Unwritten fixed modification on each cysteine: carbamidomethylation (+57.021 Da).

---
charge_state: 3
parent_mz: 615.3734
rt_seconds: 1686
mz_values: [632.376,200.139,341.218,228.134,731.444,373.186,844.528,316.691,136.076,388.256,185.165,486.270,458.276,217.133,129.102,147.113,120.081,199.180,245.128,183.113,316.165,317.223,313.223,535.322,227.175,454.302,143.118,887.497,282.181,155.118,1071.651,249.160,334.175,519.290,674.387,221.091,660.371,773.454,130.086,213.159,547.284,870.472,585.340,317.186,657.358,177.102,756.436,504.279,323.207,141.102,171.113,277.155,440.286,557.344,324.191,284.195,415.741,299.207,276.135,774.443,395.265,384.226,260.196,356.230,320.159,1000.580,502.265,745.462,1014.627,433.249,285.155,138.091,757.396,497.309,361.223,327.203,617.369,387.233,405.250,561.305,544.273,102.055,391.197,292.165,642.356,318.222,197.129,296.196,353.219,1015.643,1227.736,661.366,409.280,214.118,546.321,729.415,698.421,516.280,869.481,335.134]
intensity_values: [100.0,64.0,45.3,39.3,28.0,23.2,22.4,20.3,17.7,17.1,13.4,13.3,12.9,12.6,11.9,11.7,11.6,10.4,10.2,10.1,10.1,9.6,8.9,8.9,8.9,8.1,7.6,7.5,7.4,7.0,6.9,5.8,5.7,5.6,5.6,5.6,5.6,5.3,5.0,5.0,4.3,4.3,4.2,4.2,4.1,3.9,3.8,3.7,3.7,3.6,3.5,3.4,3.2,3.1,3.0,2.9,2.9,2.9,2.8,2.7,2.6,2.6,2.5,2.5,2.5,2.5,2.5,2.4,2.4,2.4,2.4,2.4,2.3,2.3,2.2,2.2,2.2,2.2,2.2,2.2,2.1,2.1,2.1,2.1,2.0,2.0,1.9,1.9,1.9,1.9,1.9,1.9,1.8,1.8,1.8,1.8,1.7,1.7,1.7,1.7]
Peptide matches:
#1 NLLIYGLGGIVVPFAGIK, 80%
#2 NLLIYGLGGVIVPFAGIK, 20%
Annotation (top candidate):
y1: 147.113
y2: 260.196
y4: 388.256
y5: 535.322
y6: 632.376
y6^2: 316.691
y7: 731.444
y13: 1227.736
b2: 228.134
b3: 341.218
b4: 454.302
b5: 617.369
b6: 674.387
y1-H2O: 129.102
y1-NH3: 130.086
y3-H2O: 299.207
b3-H2O: 323.207
b3-NH3: 324.191
b6-NH3: 657.358
a2: 200.139
a3: 313.223
internal GL-CO: 143.118
internal GL: 171.113
internal IV-CO: 185.165
internal VP: 197.129
internal LL-CO: 199.180
internal IV: 213.159
internal PF-CO: 217.133
internal YG: 221.091
internal LL: 227.175
internal PF: 245.128
internal IY-CO: 249.160
internal FAG: 276.135
internal IY: 277.155
internal GLGG: 285.155
internal VVP: 296.196
internal PFA: 316.165
internal GGIV: 327.203
internal IYG: 334.175
internal PFAG: 373.186
internal YGLG: 391.197
internal IVVP: 409.280
internal PFAGI: 486.270
immonium F: 120.081
immonium Y: 136.076

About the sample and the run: For digestion, trypsin was used. The instrument was Q Exactive HF, and the fragmentation method was HCD.